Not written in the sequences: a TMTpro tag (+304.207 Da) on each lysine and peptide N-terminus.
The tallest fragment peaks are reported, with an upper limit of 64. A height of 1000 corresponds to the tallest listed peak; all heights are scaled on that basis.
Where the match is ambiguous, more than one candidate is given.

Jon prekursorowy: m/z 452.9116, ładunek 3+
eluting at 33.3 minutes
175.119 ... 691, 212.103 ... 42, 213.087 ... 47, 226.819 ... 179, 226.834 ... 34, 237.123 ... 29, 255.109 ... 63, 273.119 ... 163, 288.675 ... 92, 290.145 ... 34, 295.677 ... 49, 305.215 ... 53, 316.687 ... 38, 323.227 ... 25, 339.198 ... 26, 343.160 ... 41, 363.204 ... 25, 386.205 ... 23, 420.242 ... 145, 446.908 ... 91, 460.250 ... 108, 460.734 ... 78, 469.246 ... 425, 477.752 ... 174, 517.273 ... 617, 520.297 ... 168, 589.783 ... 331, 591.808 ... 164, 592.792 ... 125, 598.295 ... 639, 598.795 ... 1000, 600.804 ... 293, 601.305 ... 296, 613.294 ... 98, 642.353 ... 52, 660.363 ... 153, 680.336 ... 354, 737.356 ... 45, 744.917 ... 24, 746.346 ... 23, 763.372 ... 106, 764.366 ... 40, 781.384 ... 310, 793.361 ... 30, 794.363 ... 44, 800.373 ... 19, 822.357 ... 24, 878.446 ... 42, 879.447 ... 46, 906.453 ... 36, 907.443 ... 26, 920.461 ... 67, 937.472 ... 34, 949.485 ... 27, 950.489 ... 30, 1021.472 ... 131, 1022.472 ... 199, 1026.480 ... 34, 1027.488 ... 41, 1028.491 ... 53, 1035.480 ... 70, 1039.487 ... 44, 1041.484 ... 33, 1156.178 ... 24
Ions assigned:
mz,ion
175.119,y1 +R
290.145,y2 +D
460.250,y4 +GL
517.273,y5 +G
680.336,y6 +Y
781.384,y7 +T
469.246,y8++ +R
420.242,b1 +D
288.675,b2++ +R
339.198,b3++ +T
477.752,b6++ +YGG
591.808,b8++ +LD
273.119,y2-NH3
386.205,y3-NH3
763.372,y7-H2O
920.461,y8-NH3
460.734,y8-NH3++
660.363,b3-NH3
446.908,prec-H2O+++
343.160,GGLD internal
305.215,cleaved tag
Suggested sequence: DRTYGGLDR 99%
Modifications: only the fixed ones; Elemental formula: C51[13C]7H94N16[15N]2O19; Mass error: +0.8 ppm; Explained intensity: 46%; Residues whose order the peaks leave open: none

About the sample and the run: The enzyme used for digestion was trypsin. Spectra from Orbitrap Fusion Lumos.